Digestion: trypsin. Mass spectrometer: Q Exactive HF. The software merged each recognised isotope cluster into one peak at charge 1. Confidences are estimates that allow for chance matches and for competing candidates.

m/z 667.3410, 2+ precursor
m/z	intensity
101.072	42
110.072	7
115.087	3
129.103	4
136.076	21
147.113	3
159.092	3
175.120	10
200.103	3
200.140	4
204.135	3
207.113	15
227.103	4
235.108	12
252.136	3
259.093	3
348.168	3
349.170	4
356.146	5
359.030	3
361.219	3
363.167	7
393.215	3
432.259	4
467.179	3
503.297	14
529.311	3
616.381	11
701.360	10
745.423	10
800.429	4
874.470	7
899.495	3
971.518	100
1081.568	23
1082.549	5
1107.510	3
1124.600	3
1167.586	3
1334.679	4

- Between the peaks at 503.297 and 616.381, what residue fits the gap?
  Taking the difference yields 113.084, in agreement with leucine or isoleucine (L/I), residue mass 113.084.

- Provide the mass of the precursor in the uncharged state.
  Using (m/z − 1.00728) × 2, the mass is 1332.667 Da.

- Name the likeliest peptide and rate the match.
  1. YAQPEEIAASVR: 0.99

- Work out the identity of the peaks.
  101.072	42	imm(Q)
110.072	7	unassigned
115.087	3	unassigned
129.103	4	unassigned
136.076	21	imm(Y)
147.113	3	unassigned
159.092	3	unassigned
175.120	10	y1
200.103	3	int. AQ
200.140	4	unassigned
204.135	3	unassigned
207.113	15	a2
227.103	4	int. PE
235.108	12	b2
252.136	3	unassigned
259.093	3	int. EE
348.168	3	unassigned
349.170	4	unassigned
356.146	5	int. PEE
359.030	3	unassigned
361.219	3	y3
363.167	7	b3
393.215	3	unassigned
432.259	4	y4
467.179	3	unassigned
503.297	14	y5
529.311	3	unassigned
616.381	11	y6
701.360	10	unassigned
745.423	10	y7
800.429	4	unassigned
874.470	7	y8
899.495	3	unassigned
971.518	100	y9
1081.568	23	y10-H2O
1082.549	5	y10-NH3
1107.510	3	unassigned
1124.600	3	unassigned
1167.586	3	unassigned
1334.679	4	unassigned

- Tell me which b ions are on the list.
  b2 and b3.

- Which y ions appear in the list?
  y1, y3, y4, y5, y6, y7, y8 and y9.

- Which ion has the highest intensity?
  You are looking at y9 at m/z 971.518, which corresponds to the last 9 residues (PEEIAASVR), charge 1+.